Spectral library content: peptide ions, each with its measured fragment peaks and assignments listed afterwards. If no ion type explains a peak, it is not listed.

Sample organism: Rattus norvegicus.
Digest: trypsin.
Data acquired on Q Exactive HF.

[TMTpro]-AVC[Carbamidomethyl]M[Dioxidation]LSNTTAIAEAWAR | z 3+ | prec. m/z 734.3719
159.092 19 Imm-W
175.119 33 y1+
229.130 6 y2-NH3+
246.156 10 y2+
305.215 23 intact tag
348.257 13 a1+
376.252 42 b1+
415.210 6 y3-NH3+
432.235 8 y3+
447.326 13 a2+
475.321 100 b2+
503.273 33 y4+
632.315 31 y5+
703.353 85 y6+
798.380 14 b4+
816.436 76 y7+
887.474 84 y8+
911.462 9 b5+
988.522 72 y9+
1089.570 33 y10+
1185.603 7 y11-H2O+
1186.586 13 y11-NH3+
1203.613 44 y11+
1272.634 10 y12-H2O+
1273.620 18 y12-NH3+
1290.646 45 y12+
1681.822 12 b13-NH3+
ID confidence: fairly confident, 90%

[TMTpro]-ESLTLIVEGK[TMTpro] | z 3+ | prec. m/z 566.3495
185.165 6 internal IV-CO
187.144 2 internal LT-CO
199.180 2 internal LI-CO
201.123 6 internal SL
213.160 3 internal IV
215.139 1 internal LT
226.163 3 y1++
227.175 1 internal LI
229.118 5 internal VE
305.214 5 intact tag
434.257 8 b1+
451.320 18 y1+
503.278 2 b2-H2O+
508.341 79 y2+
521.289 15 b2+
606.378 4 a3+
616.362 3 b3-H2O+
619.374 14 y3-H2O+
634.373 25 b3+
637.384 61 y3+
707.426 5 a4+
717.410 100 b4-H2O+
735.420 8 b4+
736.454 26 y4+
820.510 10 a5+
830.492 50 b5-H2O+
848.504 98 b5+
933.594 3 a6+
961.590 22 b6+
1060.657 1 b7+
ID confidence: confident, 99%

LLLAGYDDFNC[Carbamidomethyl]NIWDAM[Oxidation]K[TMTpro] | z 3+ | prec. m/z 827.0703
120.081 38 Imm-F
136.076 20 Imm-Y
159.092 91 Imm-W
199.181 64 a2+
227.176 77 b2+
242.150 7 internal LAG
298.213 8 internal LLA
305.215 21 intact tag
340.260 25 b3+
355.234 7 internal LLAG
373.151 7 internal WDA
389.125 7 internal NC[Carbamidomethyl]N
405.214 6 internal LAGY
411.297 9 b4+
451.321 100 y1+
534.358 52 y2-CH4SO+
598.356 54 y2+
605.395 61 y3-CH4SO+
631.382 8 b6+
669.394 58 y3+
720.423 73 y4-CH4SO+
746.409 6 b7+
766.408 7 y4-H2O+
784.421 76 y4+
861.436 16 b8+
906.501 55 y5-CH4SO+
952.485 6 y5-H2O+
953.473 9 y5-NH3+
970.501 55 y5+
1008.507 8 b9+
1122.548 9 b10+
1396.623 6 b12+
ID confidence: confident, 99%